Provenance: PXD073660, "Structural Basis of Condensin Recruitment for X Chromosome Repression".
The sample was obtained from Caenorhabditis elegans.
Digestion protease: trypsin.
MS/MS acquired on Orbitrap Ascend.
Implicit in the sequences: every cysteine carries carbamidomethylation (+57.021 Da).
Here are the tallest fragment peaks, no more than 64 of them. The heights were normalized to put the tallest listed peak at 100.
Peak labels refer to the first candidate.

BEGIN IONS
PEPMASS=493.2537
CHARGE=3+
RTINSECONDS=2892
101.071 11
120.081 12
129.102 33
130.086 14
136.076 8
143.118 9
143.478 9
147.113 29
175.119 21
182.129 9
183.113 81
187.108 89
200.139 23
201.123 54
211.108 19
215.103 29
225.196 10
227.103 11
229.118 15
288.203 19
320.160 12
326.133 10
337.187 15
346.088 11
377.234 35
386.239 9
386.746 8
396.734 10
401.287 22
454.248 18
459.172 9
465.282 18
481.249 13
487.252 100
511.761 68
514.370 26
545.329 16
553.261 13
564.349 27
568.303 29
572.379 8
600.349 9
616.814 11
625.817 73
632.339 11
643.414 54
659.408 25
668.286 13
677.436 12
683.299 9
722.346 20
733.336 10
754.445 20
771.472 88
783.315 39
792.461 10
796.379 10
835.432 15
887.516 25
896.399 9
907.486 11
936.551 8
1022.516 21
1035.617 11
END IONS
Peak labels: 147.113 y(1) +K, 337.187 y(2) +W(kyn), 465.282 y(3) +K, 564.349 y(4) +V, 677.436 y(5) +I, 792.461 y(6) +D, 396.734 y(6) 2+, 907.486 y(7) +D, 454.248 y(7) 2+, 1022.516 y(8) +D, 511.761 y(8) 2+, 568.303 y(9) 2+ +L, 625.817 y(10) 2+ +D, 129.102 y(1)-H2O, 130.086 y(1)-NH3, 320.160 y(2)-NH3, 616.814 y(10)-H2O 2+, 211.108 b(2)-NH3, 326.133 b(3)-NH3, 553.261 b(5)-H2O, 668.286 b(6)-H2O, 783.315 b(7)-H2O, 896.399 b(8)-H2O, 101.071 a(1), 200.139 a(2), 487.252 prec-H2O 3+, 187.108 internal VD-CO, 201.123 internal DL-CO, 215.103 internal VD, 229.118 internal DL, 346.088 internal DDD, 459.172 internal DLDD
Proposed peptide: QVDLDDDIVKW(kyn)K, 90%
Calculated monoisotopic mass: 1476.7460 Da
Mass error: -4.6 ppm
Explained intensity: 57%
Cleavages seen: 10 of 11
Measured neutral mass: 1476.739 Da
Order taken from the database: Q1-V2